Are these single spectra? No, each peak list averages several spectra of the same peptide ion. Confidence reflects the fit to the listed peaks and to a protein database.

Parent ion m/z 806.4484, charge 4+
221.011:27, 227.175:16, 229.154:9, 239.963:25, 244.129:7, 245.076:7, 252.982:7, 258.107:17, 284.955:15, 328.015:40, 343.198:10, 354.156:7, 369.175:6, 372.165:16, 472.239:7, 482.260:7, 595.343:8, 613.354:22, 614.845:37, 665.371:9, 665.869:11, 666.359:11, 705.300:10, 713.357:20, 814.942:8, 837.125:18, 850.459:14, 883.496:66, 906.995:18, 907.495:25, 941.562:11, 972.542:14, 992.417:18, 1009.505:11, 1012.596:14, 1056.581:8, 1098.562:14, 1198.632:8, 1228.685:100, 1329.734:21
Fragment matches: {"y11": 1228.685, "y11(2+)": 614.845, "y12": 1329.734, "y12(2+)": 665.371, "y15(2+)": 814.942, "y16(2+)": 850.459, "b2": 227.175, "b6": 613.354, "b6-H2O": 595.343, "int(AAD)": 258.107, "y12(2+) M+1": 665.869, "y12(2+) M+2": 666.359}
Hits:
  IIDLSAIQ(+0.98)DEVILVAADLTPSETAQLNLKK	weak

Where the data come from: Sample source (organism): Escherichia coli. The fragmentation method was HCD.